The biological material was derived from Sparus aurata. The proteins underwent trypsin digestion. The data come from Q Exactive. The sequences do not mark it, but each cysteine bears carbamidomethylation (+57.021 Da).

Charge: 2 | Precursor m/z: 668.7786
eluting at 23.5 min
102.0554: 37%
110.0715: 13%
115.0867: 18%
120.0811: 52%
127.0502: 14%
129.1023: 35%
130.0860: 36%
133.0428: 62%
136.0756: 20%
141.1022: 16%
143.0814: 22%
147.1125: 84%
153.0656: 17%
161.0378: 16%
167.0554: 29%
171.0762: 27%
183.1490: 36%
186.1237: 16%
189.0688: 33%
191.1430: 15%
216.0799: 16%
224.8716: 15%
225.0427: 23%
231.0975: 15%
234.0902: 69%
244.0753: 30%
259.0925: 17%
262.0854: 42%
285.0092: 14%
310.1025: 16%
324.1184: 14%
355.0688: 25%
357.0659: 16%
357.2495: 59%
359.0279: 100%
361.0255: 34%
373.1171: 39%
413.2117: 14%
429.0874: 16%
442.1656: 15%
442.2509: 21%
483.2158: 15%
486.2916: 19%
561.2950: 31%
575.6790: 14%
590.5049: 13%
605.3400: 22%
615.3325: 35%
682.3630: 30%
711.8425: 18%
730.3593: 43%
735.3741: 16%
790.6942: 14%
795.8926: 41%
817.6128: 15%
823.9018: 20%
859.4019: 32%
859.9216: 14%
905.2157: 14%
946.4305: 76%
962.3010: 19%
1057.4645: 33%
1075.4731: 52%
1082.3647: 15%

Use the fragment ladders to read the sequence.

Precursor (2+) at m/z 668.7786: neutral mass 1335.543 Da.

From the C-terminus, the y series, with water plus one proton (19.018) as its origin:
y1 147.1125: +128.0947 = K
y3 357.2495: +210.1370 = perhaps L/I + P (order unknown)
y4 486.2916: +129.0421 = E
y5 615.3325: +129.0409 = E
y6 730.3593: +115.0268 = D
y7 859.4019: +129.0426 = E
y8 946.4305: +87.0286 = S
y9 1075.4731: +129.0426 = E
From the last y ion up to MH+: 261.08 = perhaps C(+57.02) + T, or M(+15.99) + N (order unknown)

Reading, N- to C-terminus: [261.08 Da]ESEDEE[210.1370 Da]K (unresolved stretches are given as masses).

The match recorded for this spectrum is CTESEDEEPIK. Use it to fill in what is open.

C(+57.02)T weighs 261.078, for the gap of 261.08.
PI weighs 210.137, for the gap of 210.1370.
Peptide mass: 1335.550 Da (calculated).

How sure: highly likely
Annotated peaks:
mz,ion
147.1125,y1
357.2495,y3
486.2916,y4
615.3325,y5
730.3593,y6
859.4019,y7
946.4305,y8
1075.4731,y9
262.0854,b2
129.1023,y1-H2O
130.0860,y1-NH3
1057.4645,y9-H2O
244.0753,b2-H2O
373.1171,b3-H2O
962.3010,b8-H2O
133.0428,a1
234.0902,a2
231.0975,TE internal
259.0925,EE internal
102.0554,imm(E)